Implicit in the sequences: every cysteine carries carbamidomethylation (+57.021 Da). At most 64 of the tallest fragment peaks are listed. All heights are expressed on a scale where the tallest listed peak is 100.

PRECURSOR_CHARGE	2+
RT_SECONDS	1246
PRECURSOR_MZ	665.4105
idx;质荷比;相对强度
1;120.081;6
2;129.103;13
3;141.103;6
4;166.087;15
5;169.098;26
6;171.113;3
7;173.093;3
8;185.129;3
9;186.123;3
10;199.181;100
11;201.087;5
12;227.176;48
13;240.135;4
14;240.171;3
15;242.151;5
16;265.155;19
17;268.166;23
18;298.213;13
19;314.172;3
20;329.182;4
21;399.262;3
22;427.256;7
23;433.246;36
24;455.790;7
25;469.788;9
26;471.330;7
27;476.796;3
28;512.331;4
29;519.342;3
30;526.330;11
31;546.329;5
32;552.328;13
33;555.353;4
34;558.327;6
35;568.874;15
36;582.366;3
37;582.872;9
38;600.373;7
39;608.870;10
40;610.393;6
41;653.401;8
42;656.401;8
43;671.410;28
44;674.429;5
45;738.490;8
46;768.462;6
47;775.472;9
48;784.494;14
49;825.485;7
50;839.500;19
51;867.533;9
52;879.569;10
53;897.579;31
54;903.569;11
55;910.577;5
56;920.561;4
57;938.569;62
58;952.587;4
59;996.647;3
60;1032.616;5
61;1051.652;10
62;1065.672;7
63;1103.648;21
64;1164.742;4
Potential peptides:
1. IIAEKTKIPAVF | confident, 99%
Modifications: none
Elemental formula: C64H108N14O16
Calculated mass: 1328.8068 Da
Precursor error: -0.2 ppm
Backbone bonds with an ion: 10 of 11
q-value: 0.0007
Protein match: Beta-lactoglobulin (LGB, P02754)
Protein positions: 87-98
Cleavage: one end was not made by the enzyme
Fragment matches: a_2 199.181, b_2 227.176, y_4 433.246, b_8 897.579, internal-PA 169.098, internal-PAV 268.166, y_10 1103.648, y_2 265.155, y_1 166.087, b_7 784.494, y_10²⁺ 552.328, b_3 298.213, y_8 903.569, b_8-H2O 879.569, y_11²⁺ 608.870, b_11²⁺ 582.872, y_7 775.472, b_6 656.401, b_4 427.256, internal-KTKI 471.330, b_10 1065.672, immonium F 120.081, internal-PA-CO 141.103, y_9 1032.616, y_5 546.329, internal-AE 201.087, y_6 674.429, internal-AEK 329.182, b_5 555.353, b_11 1164.742, internal-IA 185.129, internal-IAE 314.172, internal-AV 171.113, a_4 399.262, internal-AE-CO 173.093

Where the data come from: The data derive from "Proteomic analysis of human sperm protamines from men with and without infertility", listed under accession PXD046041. This one is from Homo sapiens. Experimental condition: material: sperm; extract: acid-extracted protamines, gel bands of protamine 1 and 2. The proteins underwent chymotrypsin digestion. Source instrument: Orbitrap Fusion Lumos.